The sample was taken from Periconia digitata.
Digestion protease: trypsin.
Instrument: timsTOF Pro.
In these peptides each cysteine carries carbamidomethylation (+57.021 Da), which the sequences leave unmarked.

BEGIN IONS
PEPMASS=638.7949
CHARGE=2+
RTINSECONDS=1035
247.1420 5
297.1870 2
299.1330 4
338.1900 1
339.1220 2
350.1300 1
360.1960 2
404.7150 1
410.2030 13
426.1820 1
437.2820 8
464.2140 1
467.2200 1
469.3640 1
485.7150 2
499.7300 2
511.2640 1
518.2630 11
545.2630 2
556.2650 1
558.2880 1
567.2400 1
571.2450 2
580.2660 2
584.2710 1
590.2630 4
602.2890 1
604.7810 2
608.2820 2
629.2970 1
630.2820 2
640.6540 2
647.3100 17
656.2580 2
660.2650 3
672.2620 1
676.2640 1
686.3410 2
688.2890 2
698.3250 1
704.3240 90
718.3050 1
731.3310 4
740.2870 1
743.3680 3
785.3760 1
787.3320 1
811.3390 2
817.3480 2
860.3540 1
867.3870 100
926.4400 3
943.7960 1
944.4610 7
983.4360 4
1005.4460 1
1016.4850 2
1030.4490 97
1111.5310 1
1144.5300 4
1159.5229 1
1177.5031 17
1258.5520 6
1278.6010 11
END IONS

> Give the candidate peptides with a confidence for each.
  VFYYGEGTNAR [confident, 99%]

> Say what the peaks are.
  360.1960 y3
  518.2630 y5
  647.3100 y6
  704.3240 y7
  867.3870 y8
  1030.4490 y9
  247.1420 b2
  410.2030 b3
  630.2820 b5
  629.2970 y6-H2O
  602.2890 a5
  350.1300 internal-YGE

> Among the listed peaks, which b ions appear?
b2, b3 and b5.

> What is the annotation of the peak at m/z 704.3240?
The ion y7 gives the peak at m/z 704.3240; it corresponds to the last 7 residues (GEGTNAR), charge 1+.